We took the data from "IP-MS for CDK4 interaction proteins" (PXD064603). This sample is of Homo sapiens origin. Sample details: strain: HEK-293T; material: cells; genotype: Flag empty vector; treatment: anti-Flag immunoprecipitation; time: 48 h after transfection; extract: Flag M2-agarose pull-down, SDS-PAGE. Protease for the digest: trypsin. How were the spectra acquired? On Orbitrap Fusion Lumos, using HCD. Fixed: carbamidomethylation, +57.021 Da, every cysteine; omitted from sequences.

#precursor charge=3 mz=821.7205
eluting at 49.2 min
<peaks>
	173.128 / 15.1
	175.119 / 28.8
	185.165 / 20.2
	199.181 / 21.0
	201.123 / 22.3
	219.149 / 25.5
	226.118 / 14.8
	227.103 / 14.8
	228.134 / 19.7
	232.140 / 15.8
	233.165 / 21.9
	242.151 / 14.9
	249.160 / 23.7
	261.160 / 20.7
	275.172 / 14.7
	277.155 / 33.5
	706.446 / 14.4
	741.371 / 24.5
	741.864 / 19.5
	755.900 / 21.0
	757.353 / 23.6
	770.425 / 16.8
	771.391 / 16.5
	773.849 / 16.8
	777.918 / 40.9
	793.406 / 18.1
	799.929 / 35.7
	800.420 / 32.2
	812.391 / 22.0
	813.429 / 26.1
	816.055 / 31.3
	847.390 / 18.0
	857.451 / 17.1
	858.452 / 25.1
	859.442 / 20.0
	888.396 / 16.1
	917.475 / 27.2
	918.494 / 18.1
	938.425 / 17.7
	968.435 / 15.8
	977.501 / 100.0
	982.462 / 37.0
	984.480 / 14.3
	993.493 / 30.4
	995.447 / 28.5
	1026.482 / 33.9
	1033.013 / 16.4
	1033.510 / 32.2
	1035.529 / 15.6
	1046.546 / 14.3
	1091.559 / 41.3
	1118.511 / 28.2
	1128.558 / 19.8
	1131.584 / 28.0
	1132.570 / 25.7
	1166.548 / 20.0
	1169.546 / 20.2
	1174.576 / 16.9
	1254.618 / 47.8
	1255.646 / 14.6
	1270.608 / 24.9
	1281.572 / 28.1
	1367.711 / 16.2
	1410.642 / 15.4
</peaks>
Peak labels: [(275.172, "y2"), (770.425, "y7"), (917.475, "y8"), (741.371, "y13++"), (1174.576, "y20++"), (757.353, "b6"), (982.462, "b8"), (1166.548, "b10"), (1281.572, "b11"), (773.849, "b13++"), (847.390, "b14++"), (1026.482, "b18++"), (968.435, "b17-NH3++"), (816.055, "precursor-NH3+++")]
Possible identities:
1) DEENRLPQPSDQHFTSAVHQK (more likely than not, 75%)
2) none of these (less likely, 25%)